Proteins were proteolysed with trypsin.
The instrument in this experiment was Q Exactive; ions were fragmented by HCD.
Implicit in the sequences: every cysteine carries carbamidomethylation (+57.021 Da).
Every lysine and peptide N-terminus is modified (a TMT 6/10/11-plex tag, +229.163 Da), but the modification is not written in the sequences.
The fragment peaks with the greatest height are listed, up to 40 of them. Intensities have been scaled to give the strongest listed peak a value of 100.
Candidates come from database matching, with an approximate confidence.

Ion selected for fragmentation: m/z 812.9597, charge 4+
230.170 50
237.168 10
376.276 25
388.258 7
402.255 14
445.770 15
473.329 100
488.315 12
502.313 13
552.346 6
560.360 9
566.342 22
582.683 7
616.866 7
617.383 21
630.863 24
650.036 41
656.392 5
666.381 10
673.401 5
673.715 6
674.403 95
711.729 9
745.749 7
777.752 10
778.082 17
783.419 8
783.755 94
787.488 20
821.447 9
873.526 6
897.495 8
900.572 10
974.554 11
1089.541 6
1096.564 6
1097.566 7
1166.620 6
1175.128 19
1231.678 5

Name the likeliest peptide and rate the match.
SKESLQEAGKSDANTDLIGGSPK [confident, 99%]

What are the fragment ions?
473.329 y2 | 674.403 y5 | 783.755 b16(3+) | 230.170 whole tag | 650.036 b12(3+) | 376.276 y1 | 630.863 b7(2+) | 566.342 b6(2+) | 617.383 y4 | 787.488 y6 | 1175.128 b16(2+) | 445.770 b4(2+) | 402.255 b3(2+) | 502.313 b5(2+) | 974.554 b12(2+) | 237.168 y2(2+) | 666.381 b8(2+) | 900.572 y7 | 821.447 b17(3+) | 711.729 b14(3+) | 560.360 y3 | 582.683 b10(3+) | 873.526 b10(2+) | 673.715 b13(3+) | 1166.620 b16-17(2+) | 1231.678 b17(2+) | 656.392 y5-18